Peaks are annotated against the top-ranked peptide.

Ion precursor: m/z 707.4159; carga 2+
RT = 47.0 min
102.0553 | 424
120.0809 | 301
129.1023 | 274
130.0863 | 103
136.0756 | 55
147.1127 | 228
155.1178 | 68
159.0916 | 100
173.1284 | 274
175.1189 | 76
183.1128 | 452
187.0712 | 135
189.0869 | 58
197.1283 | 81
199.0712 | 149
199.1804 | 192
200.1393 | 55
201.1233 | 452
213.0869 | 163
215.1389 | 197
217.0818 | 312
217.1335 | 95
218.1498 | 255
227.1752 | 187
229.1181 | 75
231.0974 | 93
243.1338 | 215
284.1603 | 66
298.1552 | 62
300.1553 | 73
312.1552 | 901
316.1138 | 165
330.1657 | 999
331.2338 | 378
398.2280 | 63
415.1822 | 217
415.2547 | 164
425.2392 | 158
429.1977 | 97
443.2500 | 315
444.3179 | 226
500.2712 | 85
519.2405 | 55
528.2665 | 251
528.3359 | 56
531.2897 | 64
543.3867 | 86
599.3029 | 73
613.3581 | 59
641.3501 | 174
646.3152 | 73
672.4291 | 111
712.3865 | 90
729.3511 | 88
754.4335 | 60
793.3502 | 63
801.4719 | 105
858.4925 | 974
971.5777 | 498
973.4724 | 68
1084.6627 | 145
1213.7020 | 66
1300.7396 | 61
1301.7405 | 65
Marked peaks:
* 147.1127 = y1
* 218.1498 = y2
* 331.2338 = y3
* 444.3179 = y4
* 543.3867 = y5
* 672.4291 = y6
* 801.4719 = y7
* 858.4925 = y8
* 971.5777 = y9
* 1084.6627 = y10
* 1213.7020 = y11
* 1300.7396 = y12
* 201.1233 = b2
* 330.1657 = b3
* 443.2500 = b4
* 613.3581 = b6
* 129.1023 = y1-H2O
* 130.0863 = y1-NH3
* 200.1393 = y2-H2O
* 183.1128 = b2-H2O
* 312.1552 = b3-H2O
* 425.2392 = b4-H2O
* 173.1284 = a2
* 415.2547 = a4
* 187.0712 = internal GQ(+0.98)
* 189.0869 = internal SE-CO
* 199.0712 = internal SE-H2O
* 199.1804 = internal LL-CO
* 215.1389 = internal EL-CO
* 217.0818 = internal SE
* 227.1752 = internal LL
* 229.1181 = internal EV
* 243.1338 = internal EL
* 300.1553 = internal LGQ(+0.98)
* 316.1138 = internal GQ(+0.98)E
* 415.1822 = internal GQ(+0.98)EV
* 429.1977 = internal LGQ(+0.98)E
* 102.0553 = E immonium
* 1301.7405 = y12 isotope
Sequences that fit:
1) LSELLGQ(+0.98)EVILAK	0.99
Theoretical neutral mass: 1412.8126 Da
Mass error: +3.3 ppm
Matched intensity: 80%
Protein match: Phosphoglycerate kinase (pgk, L7VTZ3)
Protein positions: 84-96
Observed mass: 1412.817 Da
Residues whose order the peaks leave open: none

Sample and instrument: Recorded for this sample: organism: SEM1b microbial consortium (Ruminiclostridium thermocellum, Coprothermobacter proteolyticus, Methanothermobacter thermautotrophicus and others); material: cells from culture; medium: spruce cellulose medium; time: 23 h. The sample was digested using trypsin. Acquisition: HCD on Q Exactive.